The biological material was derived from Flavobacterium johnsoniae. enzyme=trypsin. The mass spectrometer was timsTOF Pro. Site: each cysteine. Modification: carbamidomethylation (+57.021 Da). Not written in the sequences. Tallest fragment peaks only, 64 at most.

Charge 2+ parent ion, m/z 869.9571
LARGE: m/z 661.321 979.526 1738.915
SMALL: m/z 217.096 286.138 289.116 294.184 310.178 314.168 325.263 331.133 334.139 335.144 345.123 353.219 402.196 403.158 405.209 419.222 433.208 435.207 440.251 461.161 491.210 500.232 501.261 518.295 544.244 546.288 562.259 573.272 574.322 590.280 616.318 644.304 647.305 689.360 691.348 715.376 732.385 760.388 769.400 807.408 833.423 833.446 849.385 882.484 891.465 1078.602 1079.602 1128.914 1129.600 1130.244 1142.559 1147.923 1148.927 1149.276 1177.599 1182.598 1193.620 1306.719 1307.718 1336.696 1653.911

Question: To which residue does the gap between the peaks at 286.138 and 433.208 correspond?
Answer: With a residue mass of 147.068, phenylalanine (F) matches the gap of 147.070.

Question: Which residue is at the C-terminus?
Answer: Lysine, K.

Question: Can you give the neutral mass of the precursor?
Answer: Taking the proton mass 1.00728 off the m/z and then multiplying by 2 gives 1737.900 Da.

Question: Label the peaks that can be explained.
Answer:
286.138 → b3
310.178 → y2
334.139 → int(ADF)
433.208 → b4
440.251 → int(PLTQ)
518.295 → a5
546.288 → b5
661.321 → b6
760.388 → b7
769.400 → y6
882.484 → y7
979.526 → y8
1078.602 → y9
1079.602 → y9 13C
1182.598 → b11-NH3
1193.620 → y10
1306.719 → y11
1307.718 → y11 13C
1738.915 → prec

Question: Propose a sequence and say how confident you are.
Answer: VADFIDVPLTQVMYK
Confidence: 99%
Alternative assignments: -

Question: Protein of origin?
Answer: Agmatine deiminase (SAMN05444388_104171, A0A1M6V0T3), residues 132 to 146.

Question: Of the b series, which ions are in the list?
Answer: b3, b4, b5, b6 and b7.

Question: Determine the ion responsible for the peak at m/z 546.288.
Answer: That peak, m/z 546.288, is b5: the first 5 residues (VADFI), charge 1+.